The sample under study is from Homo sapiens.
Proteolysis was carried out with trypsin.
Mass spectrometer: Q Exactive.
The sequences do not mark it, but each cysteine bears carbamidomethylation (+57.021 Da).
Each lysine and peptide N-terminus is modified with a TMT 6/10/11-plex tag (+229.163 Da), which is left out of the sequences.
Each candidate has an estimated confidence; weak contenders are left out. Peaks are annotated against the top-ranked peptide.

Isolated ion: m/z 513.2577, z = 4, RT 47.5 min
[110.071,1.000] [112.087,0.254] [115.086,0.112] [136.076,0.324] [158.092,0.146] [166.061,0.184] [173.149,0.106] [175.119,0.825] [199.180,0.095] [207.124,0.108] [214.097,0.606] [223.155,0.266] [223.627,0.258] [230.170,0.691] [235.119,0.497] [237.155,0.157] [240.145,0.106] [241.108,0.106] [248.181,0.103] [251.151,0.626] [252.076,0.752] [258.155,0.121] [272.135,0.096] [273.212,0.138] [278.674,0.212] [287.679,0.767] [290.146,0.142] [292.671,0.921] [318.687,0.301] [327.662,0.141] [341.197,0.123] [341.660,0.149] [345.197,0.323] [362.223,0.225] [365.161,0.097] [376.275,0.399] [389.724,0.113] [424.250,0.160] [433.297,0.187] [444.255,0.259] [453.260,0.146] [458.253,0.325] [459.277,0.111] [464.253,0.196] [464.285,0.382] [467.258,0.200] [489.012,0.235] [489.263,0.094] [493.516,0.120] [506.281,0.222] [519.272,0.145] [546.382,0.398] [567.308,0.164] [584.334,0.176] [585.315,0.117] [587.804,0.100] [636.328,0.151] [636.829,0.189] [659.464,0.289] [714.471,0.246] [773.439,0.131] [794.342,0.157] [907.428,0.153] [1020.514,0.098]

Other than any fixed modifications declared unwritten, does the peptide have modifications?
Yes. The peptide carries the following: phosphorylation on T3.

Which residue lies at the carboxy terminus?
R (arginine).

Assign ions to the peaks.
y1+ +R	175.119
y2+ +D	290.146
y3++ +R	223.627
y8++	519.272
y9++ +H	587.804
y10++ +P	636.328
b1+ +D	345.197
b2++ +R	251.151
b3++ +T(ph)	341.660
y1-NH3+	158.092
y2-H2O+	272.135
y6-NH3+	794.342
y7-NH3+	907.428
y8-NH3+	1020.514
b3-H3PO4+	584.334
b3-H3PO4++	292.671
b4-H3PO4++	341.197
b5-H3PO4++	389.724
b6-H3PO4++	458.253
immonium H	110.071
immonium R-NH3	112.087
immonium Y	136.076
intact tag	230.170
y10++ iso1	636.829

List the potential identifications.
1. DRT(ph)PPHLLYSDRDR: high, 99%

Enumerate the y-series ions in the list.
y1, y2, y3, y8, y9 and y10.